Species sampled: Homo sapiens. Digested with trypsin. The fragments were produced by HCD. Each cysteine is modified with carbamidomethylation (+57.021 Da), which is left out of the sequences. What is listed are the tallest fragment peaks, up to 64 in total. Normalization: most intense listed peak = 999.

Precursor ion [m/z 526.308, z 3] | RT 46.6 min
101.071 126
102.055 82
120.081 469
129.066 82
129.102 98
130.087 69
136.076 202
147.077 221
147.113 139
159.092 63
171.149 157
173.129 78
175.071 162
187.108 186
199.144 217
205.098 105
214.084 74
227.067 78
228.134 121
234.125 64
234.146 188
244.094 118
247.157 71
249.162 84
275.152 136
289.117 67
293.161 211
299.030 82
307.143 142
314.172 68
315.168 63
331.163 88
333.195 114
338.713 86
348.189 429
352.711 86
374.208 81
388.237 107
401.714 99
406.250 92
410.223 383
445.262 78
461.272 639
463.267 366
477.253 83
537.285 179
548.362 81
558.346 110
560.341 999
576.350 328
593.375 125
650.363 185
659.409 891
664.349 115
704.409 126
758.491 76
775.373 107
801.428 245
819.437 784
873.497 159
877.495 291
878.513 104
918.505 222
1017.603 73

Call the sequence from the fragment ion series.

The uncharged mass of the precursor at m/z 526.308 (3+) is 1575.902 Da.

In the y series, reading runs from the C-terminus and begins at water plus a proton (19.018):
y1 147.113: +128.095 = K
y2 234.146: +87.033 = S
y3 348.189: +114.043 = N
y4 461.272: +113.083 = L/I
y5 560.341: +99.069 = V
y6 659.409: +99.068 = V
y8 873.497: +214.088 = possibly D + V
Whole peptide (MH+) minus the last y ion: 703.41 = a gap of unknown composition

Start at 1.007 (a proton) and follow the b series from the N-terminus:
b(n) 293.161: +292.154 = a gap of unknown composition
b(n) 406.250: +113.089 = L/I
b(n) 463.267: +57.017 = G
b(n) 576.350: +113.083 = L/I
b(n) 704.409: +128.059 = Q
b(n) 819.437: +115.028 = D
b(n) 918.505: +99.068 = V

So far the sequence reads [292.154]LGLQDVVVLNSK, with masses in place of the unread parts. Read L as L or I.

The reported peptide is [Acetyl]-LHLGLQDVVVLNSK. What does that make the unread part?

292.154: [Acetyl]-LH, 292.154 by calculation
Calculated mass 1575.898 Da; observed 1575.902 Da.

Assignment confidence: very high, 99%
Fragment annotation: 147.113: y1 | 234.146: y2 | 348.189: y3 | 461.272: y4 | 560.341: y5 | 659.409: y6 | 873.497: y8 | 293.161: b2 | 406.250: b3 | 463.267: b4 | 576.350: b5 | 704.409: b6 | 352.711: b6^2 | 819.437: b7 | 410.223: b7^2 | 918.505: b8 | 129.102: y1-H2O | 130.087: y1-NH3 | 331.163: y3-NH3 | 275.152: b2-H2O | 388.237: b3-H2O | 558.346: b5-H2O | 801.428: b7-H2O | 401.714: b7-NH3^2 | 171.149: internal VV-CO | 199.144: internal VV | 228.134: internal LN | 244.094: internal QD | 314.172: internal DVV | 315.168: internal LNS | 101.071: Q immonium